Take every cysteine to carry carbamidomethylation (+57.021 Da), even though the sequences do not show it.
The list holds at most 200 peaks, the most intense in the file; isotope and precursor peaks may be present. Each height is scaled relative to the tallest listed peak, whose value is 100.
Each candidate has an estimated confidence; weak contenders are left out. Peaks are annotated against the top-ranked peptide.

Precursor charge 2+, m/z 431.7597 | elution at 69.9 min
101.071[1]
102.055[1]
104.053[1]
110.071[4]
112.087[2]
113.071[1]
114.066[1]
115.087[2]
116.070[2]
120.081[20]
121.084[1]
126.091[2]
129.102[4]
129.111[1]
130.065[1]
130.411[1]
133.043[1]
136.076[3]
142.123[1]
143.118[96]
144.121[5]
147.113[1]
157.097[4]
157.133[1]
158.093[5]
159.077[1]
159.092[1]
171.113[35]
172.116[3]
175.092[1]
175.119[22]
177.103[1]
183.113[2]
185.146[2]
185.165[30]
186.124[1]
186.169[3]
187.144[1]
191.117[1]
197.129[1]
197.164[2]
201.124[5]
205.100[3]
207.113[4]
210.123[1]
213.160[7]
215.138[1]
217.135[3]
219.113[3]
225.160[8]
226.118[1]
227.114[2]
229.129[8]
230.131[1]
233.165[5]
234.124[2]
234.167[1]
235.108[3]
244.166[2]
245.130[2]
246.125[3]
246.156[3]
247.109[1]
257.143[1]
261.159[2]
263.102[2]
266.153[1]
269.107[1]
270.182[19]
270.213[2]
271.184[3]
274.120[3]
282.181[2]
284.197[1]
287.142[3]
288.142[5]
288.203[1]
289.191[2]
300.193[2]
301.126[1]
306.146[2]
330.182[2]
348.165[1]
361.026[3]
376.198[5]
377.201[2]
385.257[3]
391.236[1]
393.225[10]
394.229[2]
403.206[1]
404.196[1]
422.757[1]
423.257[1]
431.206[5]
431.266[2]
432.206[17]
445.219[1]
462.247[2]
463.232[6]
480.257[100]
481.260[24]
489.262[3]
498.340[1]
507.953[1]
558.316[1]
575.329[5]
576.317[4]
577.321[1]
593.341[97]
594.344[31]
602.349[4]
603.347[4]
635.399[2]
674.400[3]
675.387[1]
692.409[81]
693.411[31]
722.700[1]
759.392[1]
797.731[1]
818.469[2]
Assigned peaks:
175.119,y1
246.156,y2
393.225,y3
480.257,y4
593.341,y5
692.409,y6
171.113,b2
270.182,b3
158.093,y1-NH3
229.129,y2-NH3
376.198,y3-NH3
462.247,y4-H2O
463.232,y4-NH3
575.329,y5-H2O
576.317,y5-NH3
674.400,y6-H2O
675.387,y6-NH3
143.118,a2
422.757,p-H2O++
183.113,int(IS-H2O)
185.165,int(IV-CO)
191.117,int(FA-CO)
201.124,int(IS)
207.113,int(SF-CO)
213.160,int(IV)
219.113,int(FA)
235.108,int(SF)
282.181,int(VIS-H2O)
300.193,int(VIS)
306.146,int(SFA)
112.087,Imm-R-NH3
120.081,Imm-F
121.084,Imm-F M+1
144.121,a2 M+1
172.116,b2 M+1
186.169,int(IV-CO) M+1
230.131,y2-NH3 M+1
271.184,b3 M+1
377.201,y3-NH3 M+1
394.229,y3 M+1
423.257,p-H2O++ M+1
481.260,y4 M+1
577.321,y5-NH3 M+1
594.344,y5 M+1
693.411,y6 M+1
Candidate peptides:
  GIVISFAR: high
Mods: none
Calculated monoisotopic mass: 861.5072 Da
Precursor error: -2.8 ppm
Share of listed intensity explained: 81%
Backbone bonds with an ion: 6 of 7
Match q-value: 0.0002
Protein: Peroxisomal bifunctional enzyme (EHHADH, Q08426)
Order not shown by the fragments: G1-I2

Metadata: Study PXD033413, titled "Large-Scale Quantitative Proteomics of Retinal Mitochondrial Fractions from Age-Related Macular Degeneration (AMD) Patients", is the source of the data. The analysed material came from Homo sapiens. Experimental condition: material: retinal pigment epithelium, organelle-enriched fraction; clinical group: no AMD (Minnesota Grading System stage 1). Digestion was done with trypsin. The experiment used Orbitrap Fusion Lumos as its mass spectrometer.